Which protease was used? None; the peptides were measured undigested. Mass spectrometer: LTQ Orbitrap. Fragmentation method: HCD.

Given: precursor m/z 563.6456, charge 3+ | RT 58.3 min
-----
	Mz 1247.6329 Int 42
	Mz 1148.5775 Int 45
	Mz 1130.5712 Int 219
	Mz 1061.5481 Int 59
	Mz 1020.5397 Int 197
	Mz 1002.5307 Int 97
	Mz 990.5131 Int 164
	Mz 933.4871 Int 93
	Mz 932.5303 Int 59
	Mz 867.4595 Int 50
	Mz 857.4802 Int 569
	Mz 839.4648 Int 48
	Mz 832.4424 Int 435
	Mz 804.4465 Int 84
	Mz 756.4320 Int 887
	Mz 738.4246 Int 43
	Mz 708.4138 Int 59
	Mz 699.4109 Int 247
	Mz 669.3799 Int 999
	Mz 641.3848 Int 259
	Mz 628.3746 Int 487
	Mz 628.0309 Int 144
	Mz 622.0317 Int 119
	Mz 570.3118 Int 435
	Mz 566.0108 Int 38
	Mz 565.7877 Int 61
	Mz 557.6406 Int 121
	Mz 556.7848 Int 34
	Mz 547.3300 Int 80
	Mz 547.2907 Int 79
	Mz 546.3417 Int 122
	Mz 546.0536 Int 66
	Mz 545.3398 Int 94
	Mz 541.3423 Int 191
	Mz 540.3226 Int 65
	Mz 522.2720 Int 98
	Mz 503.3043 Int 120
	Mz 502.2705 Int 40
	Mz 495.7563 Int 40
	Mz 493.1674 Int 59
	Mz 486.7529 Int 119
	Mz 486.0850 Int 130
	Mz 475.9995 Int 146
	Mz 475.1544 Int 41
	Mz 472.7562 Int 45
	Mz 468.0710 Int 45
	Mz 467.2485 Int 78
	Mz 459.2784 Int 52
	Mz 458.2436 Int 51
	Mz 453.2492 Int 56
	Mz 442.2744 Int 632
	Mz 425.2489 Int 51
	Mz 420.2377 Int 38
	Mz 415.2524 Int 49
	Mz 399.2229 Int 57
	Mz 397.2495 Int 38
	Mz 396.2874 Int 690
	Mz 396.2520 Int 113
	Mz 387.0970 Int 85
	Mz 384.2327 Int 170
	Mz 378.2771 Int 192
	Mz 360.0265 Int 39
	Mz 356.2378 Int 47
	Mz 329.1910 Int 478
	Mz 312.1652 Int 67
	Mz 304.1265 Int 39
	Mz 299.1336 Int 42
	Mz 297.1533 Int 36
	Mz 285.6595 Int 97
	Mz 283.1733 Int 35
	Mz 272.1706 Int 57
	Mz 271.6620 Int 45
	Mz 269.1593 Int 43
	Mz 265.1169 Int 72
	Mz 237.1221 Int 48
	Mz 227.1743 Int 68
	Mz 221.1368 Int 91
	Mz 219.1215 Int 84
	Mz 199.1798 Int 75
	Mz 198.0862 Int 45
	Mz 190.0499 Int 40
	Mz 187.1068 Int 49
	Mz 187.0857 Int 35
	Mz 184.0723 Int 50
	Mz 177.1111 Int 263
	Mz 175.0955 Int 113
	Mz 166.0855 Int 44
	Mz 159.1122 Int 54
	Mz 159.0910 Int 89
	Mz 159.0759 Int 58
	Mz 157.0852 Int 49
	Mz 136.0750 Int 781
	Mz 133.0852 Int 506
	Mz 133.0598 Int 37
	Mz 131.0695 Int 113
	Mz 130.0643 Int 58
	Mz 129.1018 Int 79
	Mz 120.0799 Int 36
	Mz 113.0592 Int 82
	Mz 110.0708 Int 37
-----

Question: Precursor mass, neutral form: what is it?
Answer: Neutral mass: 1687.915 Da; formula: (m/z − 1.00728) × 3.

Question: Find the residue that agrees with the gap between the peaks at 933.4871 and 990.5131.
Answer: The gap comes to 57.0260. The residue that fits is glycine (G), residue mass 57.0215.

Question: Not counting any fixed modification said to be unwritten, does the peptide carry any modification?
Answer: No.

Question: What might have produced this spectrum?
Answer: RQVWVYTGASVLGPR, very high, 99%

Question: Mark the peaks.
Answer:
ion	m/z
imm(Y)	136.0750
internal-TG	159.0759
imm(W)	159.0910
internal-SV-CO	159.1122
internal-SV	187.1068
internal-YT-CO	237.1221
internal-YT	265.1169
y2	272.1706
b4^2+	285.6595
y3-NH3	312.1652
y3	329.1910
a3	356.2378
b3	384.2327
y9-H2O^2+	420.2377
y4-NH3	425.2489
y4	442.2744
b7-H2O^2+	458.2436
b7^2+	467.2485
b8-H2O^2+	486.7529
b8^2+	495.7563
b9-H2O^2+	522.2720
y5	541.3423
prec-H2O^3+	557.6406
b10-H2O^2+	565.7877
b4	570.3118
y6	628.3746
a5	641.3848
b5	669.3799
y7	699.4109
y8-H2O	738.4246
y8	756.4320
a6	804.4465
b6	832.4424
y9-H2O	839.4648
y9	857.4802
b7	933.4871
b8	990.5131
y10-H2O	1002.5307
y10	1020.5397
b9	1061.5481
b10-H2O	1130.5712
b10	1148.5775

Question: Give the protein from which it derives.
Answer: Matrix metalloproteinase-9 (MMP9, P14780), residues 585 to 599.

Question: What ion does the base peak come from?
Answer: m/z 669.3799 is labelled b5, which refers to the first 5 residues (RQVWV), charge 1+.

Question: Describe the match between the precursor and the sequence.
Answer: The calculated m/z comes out at 563.6459, for an error of -0.5 ppm.